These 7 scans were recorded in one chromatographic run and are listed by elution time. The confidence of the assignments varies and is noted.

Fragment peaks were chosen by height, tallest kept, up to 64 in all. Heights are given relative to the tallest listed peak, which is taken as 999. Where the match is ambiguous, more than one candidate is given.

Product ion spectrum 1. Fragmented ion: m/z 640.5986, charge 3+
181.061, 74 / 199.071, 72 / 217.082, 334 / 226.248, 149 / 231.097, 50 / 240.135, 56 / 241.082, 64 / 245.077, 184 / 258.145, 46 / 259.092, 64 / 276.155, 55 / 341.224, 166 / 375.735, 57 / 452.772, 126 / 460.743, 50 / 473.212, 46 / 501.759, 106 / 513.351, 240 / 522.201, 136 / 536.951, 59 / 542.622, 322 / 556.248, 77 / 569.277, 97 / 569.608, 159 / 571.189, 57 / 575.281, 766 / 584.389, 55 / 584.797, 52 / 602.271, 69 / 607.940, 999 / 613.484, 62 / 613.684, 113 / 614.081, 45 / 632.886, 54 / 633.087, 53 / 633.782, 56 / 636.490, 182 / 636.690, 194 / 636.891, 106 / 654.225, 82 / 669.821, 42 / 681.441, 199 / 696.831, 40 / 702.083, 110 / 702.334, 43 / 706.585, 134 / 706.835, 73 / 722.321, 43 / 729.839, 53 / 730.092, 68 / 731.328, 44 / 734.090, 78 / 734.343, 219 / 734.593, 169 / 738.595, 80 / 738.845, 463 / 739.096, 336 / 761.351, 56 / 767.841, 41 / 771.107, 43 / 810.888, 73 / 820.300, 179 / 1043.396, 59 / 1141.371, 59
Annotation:
mz,ion
513.35,y4
584.39,y5
681.44,y6
341.22,y6(2+)
501.76,y9(2+)
633.78,y11(2+)
654.23,b5
375.74,y7-98(2+)
452.77,y9-98(2+)
584.80,y11-98(2+)
556.25,b5-98
820.30,b7-98
1141.37,b10-98
571.19,b10-98(2+)
607.94,precursor-98(3+)
Best match: SNERS[+79.9663]PS[+79.9663]PGS[+79.9663]PAPLRK (0.70); S[+79.9663]NERSPS[+79.9663]PGS[+79.9663]PAPLRK (0.15); another sequence or form (0.15)
Same sequence; the site is what is uncertain.
Neutral mass: 1918.774 Da

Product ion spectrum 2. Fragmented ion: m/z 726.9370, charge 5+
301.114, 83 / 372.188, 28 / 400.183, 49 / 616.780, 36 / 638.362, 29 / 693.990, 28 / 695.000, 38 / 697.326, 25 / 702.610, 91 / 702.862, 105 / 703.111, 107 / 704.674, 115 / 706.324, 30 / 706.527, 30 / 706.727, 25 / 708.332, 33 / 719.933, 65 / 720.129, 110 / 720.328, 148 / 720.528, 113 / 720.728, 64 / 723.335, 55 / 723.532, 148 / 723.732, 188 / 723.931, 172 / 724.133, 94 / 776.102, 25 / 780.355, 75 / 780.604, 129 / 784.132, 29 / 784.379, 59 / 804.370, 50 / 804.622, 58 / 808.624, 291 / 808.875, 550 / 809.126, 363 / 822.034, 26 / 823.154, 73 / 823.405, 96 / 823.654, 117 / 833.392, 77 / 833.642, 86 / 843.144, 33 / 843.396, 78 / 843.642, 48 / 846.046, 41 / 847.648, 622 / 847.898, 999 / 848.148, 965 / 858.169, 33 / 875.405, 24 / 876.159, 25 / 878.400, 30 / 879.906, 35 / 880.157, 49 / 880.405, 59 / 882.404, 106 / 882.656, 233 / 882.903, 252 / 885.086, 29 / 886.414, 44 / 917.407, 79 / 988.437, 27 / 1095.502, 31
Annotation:
mz,ion
1095.50,y10
616.78,y11(2+)
886.41,y16(2+)
704.67,y19(3+)
822.03,y22(3+)
917.41,y26(3+)
301.11,b3
400.18,b4
372.19,a4
723.34,precursor-18(5+)
723.53,precursor-17(5+)
723.73,precursor-17(5+) M+1
723.93,precursor-17(5+) M+2
724.13,precursor-17(5+) M+3
Best match: NEGVIRPN[+0.9840]GGTAGNT[+79.9663]PSRPINSQHDQSTNQTSSK (0.35); NEGVIRPNGGTAGN[+0.9840]T[+79.9663]PSRPINSQHDQSTNQTSSK (0.10); NEGVIRPNGGTAGNT[+79.9663]PSRPINSQHDQSTNQTSSK with an M+1 precursor (0.05); another sequence or form (0.50)
Deamidation and a 13C precursor both add about 1 Da.
Neutral mass: 3629.649 Da

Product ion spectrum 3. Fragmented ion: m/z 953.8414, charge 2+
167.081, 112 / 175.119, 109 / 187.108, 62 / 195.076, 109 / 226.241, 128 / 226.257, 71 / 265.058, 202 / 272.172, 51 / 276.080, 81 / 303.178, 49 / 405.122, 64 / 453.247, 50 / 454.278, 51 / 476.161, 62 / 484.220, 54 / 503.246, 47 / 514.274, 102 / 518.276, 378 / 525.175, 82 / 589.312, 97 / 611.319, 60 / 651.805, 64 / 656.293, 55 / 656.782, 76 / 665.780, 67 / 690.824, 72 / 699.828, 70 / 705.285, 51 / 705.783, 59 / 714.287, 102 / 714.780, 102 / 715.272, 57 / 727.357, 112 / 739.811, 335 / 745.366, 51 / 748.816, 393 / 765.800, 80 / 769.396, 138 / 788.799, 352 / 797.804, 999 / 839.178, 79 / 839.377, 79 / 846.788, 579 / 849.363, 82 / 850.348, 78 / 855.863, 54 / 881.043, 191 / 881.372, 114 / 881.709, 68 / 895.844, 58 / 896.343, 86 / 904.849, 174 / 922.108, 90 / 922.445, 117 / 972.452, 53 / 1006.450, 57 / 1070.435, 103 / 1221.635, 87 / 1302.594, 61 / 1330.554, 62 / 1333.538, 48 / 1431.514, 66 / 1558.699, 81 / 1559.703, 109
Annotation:
mz,ion
175.12,y1
518.28,y4
589.31,y5
714.78,y12(2+)
846.79,y14(2+)
896.34,y15(2+)
454.28,y4-64
745.37,y7-98
1070.44,y10-98
1330.55,y12-98
665.78,y12-98(2+)
797.80,y14-98(2+)
187.11,a2
904.85,precursor-98(2+)
525.18,int. PS[+79.9663]PY
Best match: DVPS[+79.9663]PYGS[+79.9663]TS[+79.9663]SAPVM[+15.9949]R (0.35); DVPS[+79.9663]PYGS[+79.9663]TSS[+79.9663]APVM[+15.9949]R (0.25); DVPS[+79.9663]PYGST[+79.9663]S[+79.9663]SAPVM[+15.9949]R (0.15); DVPS[+79.9663]PYGST[+79.9663]SS[+79.9663]APVM[+15.9949]R (0.10); another sequence or form (0.15)
Same sequence; the site is what is uncertain.
Neutral mass: 1905.668 Da

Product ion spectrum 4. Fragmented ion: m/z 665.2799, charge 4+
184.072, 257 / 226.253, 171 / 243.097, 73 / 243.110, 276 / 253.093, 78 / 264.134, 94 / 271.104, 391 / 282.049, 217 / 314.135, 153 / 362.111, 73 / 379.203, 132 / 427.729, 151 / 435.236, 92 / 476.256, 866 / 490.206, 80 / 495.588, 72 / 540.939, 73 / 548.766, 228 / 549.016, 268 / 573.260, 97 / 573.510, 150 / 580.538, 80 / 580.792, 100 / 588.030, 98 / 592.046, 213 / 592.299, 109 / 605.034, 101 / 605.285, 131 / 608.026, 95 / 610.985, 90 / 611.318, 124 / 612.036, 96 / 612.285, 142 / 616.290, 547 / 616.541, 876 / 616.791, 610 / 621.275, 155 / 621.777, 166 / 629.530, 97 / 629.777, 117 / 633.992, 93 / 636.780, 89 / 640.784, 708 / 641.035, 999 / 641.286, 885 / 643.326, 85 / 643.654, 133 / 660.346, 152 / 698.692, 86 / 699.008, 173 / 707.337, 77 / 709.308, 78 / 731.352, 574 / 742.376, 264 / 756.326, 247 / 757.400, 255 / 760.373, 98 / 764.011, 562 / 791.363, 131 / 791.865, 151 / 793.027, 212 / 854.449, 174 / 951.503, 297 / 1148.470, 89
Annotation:
mz,ion
435.24,y3
660.35,y5
757.40,y6
379.20,y6(2+)
854.45,y7
427.73,y7(2+)
951.50,y8
476.26,y8(2+)
791.36,y14(2+)
764.01,y20(3+)
573.26,y20(4+)
793.03,y21(3+)
282.05,b2
643.33,y5-17
742.38,y14-98(2+)
184.07,b2-98
271.10,b3-98
490.21,b9-98(2+)
640.78,precursor-98(4+)
362.11,int. PPS[+79.9663]
709.31,int. PPS[+79.9663]PLH
573.51,y20(4+) M+1
641.04,precursor-98(4+) M+1
641.29,precursor-98(4+) M+2
791.87,y14(2+) M+1
Best match: NS[+79.9663]SPPS[+79.9663]PLHPAASHS[+79.9663]PPPPQPYR (0.35); NS[+79.9663]SPPS[+79.9663]PLHPAAS[+79.9663]HSPPPPQPYR (0.20); NSS[+79.9663]PPS[+79.9663]PLHPAASHS[+79.9663]PPPPQPYR (0.20); NSS[+79.9663]PPS[+79.9663]PLHPAAS[+79.9663]HSPPPPQPYR (0.10); another sequence or form (0.15)
Same sequence; the site is what is uncertain.
Neutral mass: 2657.090 Da

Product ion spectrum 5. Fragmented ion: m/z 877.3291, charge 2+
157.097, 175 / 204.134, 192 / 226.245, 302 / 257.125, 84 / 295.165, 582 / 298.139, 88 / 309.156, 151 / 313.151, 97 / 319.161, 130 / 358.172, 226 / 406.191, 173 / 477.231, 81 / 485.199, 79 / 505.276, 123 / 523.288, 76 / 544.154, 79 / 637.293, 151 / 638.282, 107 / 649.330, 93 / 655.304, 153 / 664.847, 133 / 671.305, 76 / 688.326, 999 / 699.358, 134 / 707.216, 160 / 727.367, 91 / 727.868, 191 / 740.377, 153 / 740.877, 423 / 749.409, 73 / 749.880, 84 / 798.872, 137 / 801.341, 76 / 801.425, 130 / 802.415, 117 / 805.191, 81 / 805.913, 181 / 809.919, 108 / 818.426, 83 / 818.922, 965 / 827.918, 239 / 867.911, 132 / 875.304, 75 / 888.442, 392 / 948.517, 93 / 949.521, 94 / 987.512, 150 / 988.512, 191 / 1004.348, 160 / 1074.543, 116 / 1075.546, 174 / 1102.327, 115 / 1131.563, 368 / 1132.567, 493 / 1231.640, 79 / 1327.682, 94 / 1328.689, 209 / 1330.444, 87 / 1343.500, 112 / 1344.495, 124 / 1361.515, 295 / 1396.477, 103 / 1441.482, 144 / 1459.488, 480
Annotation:
mz,ion
295.17,y2
1396.48,y11
257.13,b3
358.17,b4
655.30,b7
1330.44,b12
1459.49,b13
637.29,b7-18
638.28,b7-17
801.34,b8-17
1361.52,b13-98
1441.48,b13-18
298.14,int. PAE
313.15,int. NTP
Best match: AANTPAEYDS[+79.9663]DDEYL (0.80); another sequence or form (0.20)
Neutral mass: 1752.644 Da

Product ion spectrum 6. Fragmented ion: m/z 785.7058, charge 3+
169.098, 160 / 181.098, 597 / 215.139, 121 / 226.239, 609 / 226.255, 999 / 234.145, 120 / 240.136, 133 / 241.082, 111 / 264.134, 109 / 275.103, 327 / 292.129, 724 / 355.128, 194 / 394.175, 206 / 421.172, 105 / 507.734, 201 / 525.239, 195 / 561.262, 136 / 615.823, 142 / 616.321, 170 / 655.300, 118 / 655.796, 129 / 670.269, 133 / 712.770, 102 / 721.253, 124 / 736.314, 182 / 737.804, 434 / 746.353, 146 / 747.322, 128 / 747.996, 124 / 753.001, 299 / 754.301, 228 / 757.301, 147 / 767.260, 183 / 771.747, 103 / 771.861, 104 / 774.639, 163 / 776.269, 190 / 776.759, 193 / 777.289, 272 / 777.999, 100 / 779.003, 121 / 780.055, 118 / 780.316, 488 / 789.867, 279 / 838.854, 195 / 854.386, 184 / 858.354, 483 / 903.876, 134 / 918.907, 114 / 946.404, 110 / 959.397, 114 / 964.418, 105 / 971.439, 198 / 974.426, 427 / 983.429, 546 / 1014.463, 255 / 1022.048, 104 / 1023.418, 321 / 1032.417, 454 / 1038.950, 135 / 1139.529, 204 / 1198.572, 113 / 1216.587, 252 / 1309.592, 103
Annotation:
mz,ion
355.13,y3
292.13,y5(2+)
670.27,y6
757.30,y7
858.35,y8
971.44,y9
1139.53,y11
1216.59,b11
421.17,y8-17(2+)
561.26,y11-18(2+)
1198.57,b11-18
215.14,a2
Best match: ELQEFKPASDAPAITSSDLGC[+47.9847]K (0.40); another sequence or form (0.60)
Neutral mass: 2354.096 Da

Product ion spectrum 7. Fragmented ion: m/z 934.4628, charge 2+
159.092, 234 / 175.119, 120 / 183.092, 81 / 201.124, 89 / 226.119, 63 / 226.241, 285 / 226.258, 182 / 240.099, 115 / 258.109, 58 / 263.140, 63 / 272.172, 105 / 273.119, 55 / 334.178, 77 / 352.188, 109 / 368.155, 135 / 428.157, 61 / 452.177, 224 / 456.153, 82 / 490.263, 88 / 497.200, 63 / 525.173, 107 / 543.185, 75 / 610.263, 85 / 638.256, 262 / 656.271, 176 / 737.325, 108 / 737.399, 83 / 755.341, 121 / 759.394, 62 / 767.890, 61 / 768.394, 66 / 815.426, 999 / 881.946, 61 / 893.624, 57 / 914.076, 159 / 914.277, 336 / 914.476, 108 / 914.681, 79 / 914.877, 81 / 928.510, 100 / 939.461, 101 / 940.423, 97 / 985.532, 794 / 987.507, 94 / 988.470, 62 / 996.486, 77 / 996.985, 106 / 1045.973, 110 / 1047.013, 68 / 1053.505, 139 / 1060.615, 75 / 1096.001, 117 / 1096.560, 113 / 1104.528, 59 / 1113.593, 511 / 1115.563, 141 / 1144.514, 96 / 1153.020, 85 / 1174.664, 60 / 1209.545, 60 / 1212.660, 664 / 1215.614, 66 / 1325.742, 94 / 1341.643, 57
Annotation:
mz,ion
175.12,y1
490.26,y4
815.43,y7
928.51,y8
985.53,y9
1113.59,y10
1212.66,y11
1325.74,y12
456.15,b4
543.19,b5
656.27,b6
755.34,b7
940.42,b9
1053.51,b10
1096.56,y10-17
525.17,b5-18
638.26,b6-18
737.33,b7-18
428.16,a4
201.12,int. SI
159.09,imm(W)
Best match: N[-17.0265]GDWSIVQGLPIDEVSR (0.70); another sequence or form (0.30)
Neutral mass: 1866.911 Da

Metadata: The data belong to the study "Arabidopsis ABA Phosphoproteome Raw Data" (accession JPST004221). The sample was prepared from Arabidopsis thaliana. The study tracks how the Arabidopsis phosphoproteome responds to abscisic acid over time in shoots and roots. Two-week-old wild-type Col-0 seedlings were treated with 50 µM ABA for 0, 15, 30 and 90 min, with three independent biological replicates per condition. Experimental condition: strain: Col-0; genotype: wild type; material: root; treatment: abscisic acid (ABA); dose: 50 µM; time: 0 min; extract: phosphopeptide enrichment (HAMMOC). Digest: trypsin. MS instrument: Q Exactive | fragmentation: HCD.